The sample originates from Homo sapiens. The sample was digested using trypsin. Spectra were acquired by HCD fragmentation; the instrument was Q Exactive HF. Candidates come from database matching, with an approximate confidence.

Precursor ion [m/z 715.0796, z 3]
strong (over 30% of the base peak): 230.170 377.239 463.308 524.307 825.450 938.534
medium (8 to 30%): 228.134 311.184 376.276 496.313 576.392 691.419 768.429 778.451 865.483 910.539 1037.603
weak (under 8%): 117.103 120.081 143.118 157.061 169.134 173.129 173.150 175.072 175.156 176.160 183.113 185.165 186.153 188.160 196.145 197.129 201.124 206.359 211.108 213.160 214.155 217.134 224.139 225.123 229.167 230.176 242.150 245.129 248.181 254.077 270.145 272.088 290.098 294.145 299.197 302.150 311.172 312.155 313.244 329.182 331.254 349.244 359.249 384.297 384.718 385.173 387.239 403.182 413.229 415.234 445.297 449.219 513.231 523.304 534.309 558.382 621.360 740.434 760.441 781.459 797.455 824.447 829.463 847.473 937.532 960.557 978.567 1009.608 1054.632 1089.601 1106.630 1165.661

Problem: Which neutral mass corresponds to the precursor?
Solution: (m/z − 1.00728) × 3 = 2142.217 Da.

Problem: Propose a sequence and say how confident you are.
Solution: [TMT6plex]-FFPFGLVQLSSDLSK[TMT6plex] (confidence 99%)

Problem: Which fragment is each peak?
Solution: {"y1": 376.28, "y2": 463.31, "y3": 576.39, "y4": 691.42, "y5": 778.45, "y6": 865.48, "y7": 978.57, "y8": 1106.63, "b1": 377.24, "b2": 524.31, "b3": 621.36, "b4": 768.43, "b5": 825.45, "b6": 938.53, "b7": 1037.60, "b8": 1165.66, "y1-NH3": 359.25, "y2-H2O": 445.30, "y3-H2O": 558.38, "y5-H2O": 760.44, "y6-H2O": 847.47, "y7-H2O": 960.56, "y8-NH3": 1089.60, "a1": 349.24, "a2": 496.31, "a4": 740.43, "a5": 797.46, "a6": 910.54, "a7": 1009.61, "internal SS-H2O": 157.06, "internal LS-CO": 173.13, "internal SS": 175.07, "internal LS-H2O": 183.11, "internal LV-CO": 185.17, "internal LS": 201.12, "internal LV": 213.16, "internal QL-CO": 214.16, "internal FP-CO": 217.13, "internal VQ": 228.13, "internal QL": 242.15, "internal FP": 245.13, "internal SSD-H2O": 272.09, "internal SSD": 290.10, "internal PFG": 302.15, "internal QLS-H2O": 311.17, "internal QLS": 329.18, "internal LSSD": 403.18, "internal PFGL": 415.23, "internal FPFG": 449.22, "F immonium": 120.08, "cleaved tag": 230.17}

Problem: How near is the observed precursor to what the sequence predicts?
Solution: The error is +1.8 ppm, given a calculated m/z of 715.0783.

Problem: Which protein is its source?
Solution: Sialate O-acetylesterase (SIAE, Q9HAT2), residues 315 to 329.

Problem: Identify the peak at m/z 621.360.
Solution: That's b3 at m/z 621.360, in other words the first 3 residues (FFP), charge 1+.